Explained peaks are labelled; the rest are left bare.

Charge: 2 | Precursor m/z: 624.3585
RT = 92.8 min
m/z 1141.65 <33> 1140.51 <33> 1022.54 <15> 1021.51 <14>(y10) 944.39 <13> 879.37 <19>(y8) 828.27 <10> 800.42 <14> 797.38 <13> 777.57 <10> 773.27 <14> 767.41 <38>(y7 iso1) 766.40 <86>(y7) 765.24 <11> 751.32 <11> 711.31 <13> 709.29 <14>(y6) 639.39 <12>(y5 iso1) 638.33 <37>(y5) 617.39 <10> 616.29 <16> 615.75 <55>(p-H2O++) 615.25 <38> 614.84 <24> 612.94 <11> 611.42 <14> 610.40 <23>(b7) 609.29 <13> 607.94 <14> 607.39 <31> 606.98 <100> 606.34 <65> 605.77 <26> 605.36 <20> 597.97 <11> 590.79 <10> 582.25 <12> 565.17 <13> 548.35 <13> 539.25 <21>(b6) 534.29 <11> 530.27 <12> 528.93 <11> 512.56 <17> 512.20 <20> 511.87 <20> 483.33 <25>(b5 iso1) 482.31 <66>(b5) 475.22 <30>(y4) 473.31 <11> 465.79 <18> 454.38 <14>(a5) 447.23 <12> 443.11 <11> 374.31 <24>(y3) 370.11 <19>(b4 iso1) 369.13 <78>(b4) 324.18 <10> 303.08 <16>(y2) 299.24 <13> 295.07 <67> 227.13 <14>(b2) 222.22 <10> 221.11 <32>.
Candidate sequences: {"LIAALGAYTAQR": "99%"}
Calculated mass: 1246.7034 Da; Mass error: -0.7 ppm; Explained intensity: 40%; Bonds covered: 8 of 11; Taxon: Mus musculus; Precursor neutral mass: 1246.702 Da; Order not shown by the fragments: Q11-R12

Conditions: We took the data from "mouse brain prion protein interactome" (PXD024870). Sampled organism(s): Mus musculus. Enzyme: trypsin. The instrument was Orbitrap Fusion ETD, and the fragmentation method was CID. MS2 resolution: low (0.5 m/z tolerance).